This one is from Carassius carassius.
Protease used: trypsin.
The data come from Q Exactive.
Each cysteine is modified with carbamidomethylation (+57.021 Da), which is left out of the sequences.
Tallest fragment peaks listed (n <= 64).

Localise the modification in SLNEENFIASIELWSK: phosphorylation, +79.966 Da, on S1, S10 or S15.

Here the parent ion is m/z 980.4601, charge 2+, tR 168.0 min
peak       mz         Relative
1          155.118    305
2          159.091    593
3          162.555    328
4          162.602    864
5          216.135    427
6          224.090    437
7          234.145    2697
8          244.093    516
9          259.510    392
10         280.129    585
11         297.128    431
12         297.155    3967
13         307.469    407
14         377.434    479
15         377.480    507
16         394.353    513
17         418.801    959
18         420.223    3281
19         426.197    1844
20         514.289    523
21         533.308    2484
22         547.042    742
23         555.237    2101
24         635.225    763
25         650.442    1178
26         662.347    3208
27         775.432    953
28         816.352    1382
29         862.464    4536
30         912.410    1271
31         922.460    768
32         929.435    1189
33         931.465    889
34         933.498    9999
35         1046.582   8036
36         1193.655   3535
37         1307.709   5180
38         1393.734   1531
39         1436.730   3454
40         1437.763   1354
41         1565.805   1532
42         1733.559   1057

S1, not S10, is consistent with y8 at 933.498, y9 at 1046.582 and y11 at 1307.709. y8 at 933.498, y9 at 1046.582 and y11 at 1307.709 will fit S1 but will not fit S15. Site assignment: S1 (S(+79.97)LNEENFIASIELWSK).

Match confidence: 0.99
Interpreted peaks:
| m/z | ion |
|---|---|
| 159.091 | Imm-W |
| 216.135 | y2-H2O |
| 234.145 | y2 |
| 244.093 | int(NE) |
| 297.155 | b3-H3PO4 |
| 420.223 | y3 |
| 426.197 | b4-H3PO4 |
| 533.308 | y4 |
| 555.237 | b5-H3PO4 |
| 662.347 | y5 |
| 775.432 | y6 |
| 816.352 | b7-H3PO4 |
| 862.464 | y7 |
| 929.435 | b8-H3PO4 |
| 931.465 | p-H3PO4²⁺ |
| 933.498 | y8 |
| 1046.582 | y9 |
| 1193.655 | y10 |
| 1307.709 | y11 |
| 1436.730 | y12 |
| 1565.805 | y13 |